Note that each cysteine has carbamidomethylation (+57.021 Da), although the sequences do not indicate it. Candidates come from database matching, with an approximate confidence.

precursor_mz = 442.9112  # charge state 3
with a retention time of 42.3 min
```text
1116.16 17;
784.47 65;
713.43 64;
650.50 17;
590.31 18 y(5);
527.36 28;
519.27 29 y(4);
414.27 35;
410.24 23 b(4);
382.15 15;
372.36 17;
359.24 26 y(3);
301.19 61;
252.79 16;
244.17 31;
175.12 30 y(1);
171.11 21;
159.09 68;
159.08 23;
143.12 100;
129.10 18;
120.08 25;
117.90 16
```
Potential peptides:
1. NPVVLVDACAIR [high, 90%]
Mods: only the fixed ones; Error: -0.6 ppm; Share of listed intensity explained: 17%; Bonds covered: 5 of 11; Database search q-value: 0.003; Source protein: Pyruvate decarboxylase (SMACR_03488, A0A8S8ZJ11); Location: 221-232; Species: Sordaria macrospora; Measured neutral mass: 1325.712 Da; Stretches of unproven order: N1-V4, L5-D7, A10-I11

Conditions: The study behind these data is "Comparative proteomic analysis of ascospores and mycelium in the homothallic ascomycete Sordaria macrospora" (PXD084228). Taxonomy: Sordaria macrospora. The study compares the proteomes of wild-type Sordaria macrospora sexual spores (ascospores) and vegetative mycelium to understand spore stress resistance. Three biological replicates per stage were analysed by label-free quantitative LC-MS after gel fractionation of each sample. Recorded for this sample: genotype: wild type; medium: SWG medium. The proteins were cleaved with trypsin. Setup: Q Exactive HF, HCD.